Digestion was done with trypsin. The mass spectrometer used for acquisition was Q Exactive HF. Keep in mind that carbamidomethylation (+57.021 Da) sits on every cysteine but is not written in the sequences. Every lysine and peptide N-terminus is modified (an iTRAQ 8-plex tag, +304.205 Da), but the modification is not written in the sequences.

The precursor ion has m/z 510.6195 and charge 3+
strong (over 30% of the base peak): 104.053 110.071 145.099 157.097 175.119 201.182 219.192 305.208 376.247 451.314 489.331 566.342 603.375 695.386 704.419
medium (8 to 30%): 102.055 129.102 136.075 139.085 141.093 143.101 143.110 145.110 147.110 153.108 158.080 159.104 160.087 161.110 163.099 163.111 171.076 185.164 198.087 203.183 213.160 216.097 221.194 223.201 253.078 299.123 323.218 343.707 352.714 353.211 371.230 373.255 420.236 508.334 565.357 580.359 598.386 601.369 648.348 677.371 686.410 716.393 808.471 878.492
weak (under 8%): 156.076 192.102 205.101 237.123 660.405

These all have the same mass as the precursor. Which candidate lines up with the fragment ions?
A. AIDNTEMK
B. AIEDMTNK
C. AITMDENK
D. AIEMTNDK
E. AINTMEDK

AINTMEDK, listed as E.

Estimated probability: 99%
Peak labels:
imm E: 102.06
imm M: 104.05
tag ion: 305.21
b1: 376.25
y1: 451.31
b2: 489.33
y2: 566.34
b3: 603.38
y3-H2O: 677.37
b4-H2O: 686.41
y3: 695.39
b4: 704.42